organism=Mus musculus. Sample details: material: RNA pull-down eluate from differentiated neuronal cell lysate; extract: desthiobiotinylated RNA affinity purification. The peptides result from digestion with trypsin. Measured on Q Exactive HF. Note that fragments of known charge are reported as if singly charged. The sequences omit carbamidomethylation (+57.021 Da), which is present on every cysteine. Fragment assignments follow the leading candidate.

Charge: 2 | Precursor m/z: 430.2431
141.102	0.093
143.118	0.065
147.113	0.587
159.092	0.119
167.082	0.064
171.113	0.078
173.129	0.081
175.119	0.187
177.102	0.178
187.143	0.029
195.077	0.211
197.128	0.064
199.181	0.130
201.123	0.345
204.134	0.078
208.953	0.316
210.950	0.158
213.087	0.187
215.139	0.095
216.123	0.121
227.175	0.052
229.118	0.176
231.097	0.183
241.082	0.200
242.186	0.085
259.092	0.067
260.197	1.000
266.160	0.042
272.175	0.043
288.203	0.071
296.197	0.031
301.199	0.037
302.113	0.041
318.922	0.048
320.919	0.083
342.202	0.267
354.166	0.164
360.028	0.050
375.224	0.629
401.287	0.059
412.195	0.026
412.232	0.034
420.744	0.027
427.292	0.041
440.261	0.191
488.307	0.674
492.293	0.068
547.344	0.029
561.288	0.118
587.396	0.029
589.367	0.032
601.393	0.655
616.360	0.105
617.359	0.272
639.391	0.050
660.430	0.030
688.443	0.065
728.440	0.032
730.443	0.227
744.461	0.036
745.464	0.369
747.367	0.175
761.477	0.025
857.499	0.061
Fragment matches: 147.113 (y1), 260.197 (y2), 375.224 (y3), 488.307 (y4), 601.393 (y5), 301.199 (y5^2+), 259.092 (b2), 242.186 (y2-H2O), 241.082 (b2-H2O), 354.166 (b3-H2O), 231.097 (a2), 199.181 (internal LI-CO), 201.123 (internal ID-CO), 227.175 (internal LI), 229.118 (internal ID), 342.202 (internal LID)
Shortlist:
1. EELIDLK (moderate, 80%)
2. EELLDIK (very low, 10%)
3. EELLDLK (very low, 10%)
Measured neutral mass: 858.472 Da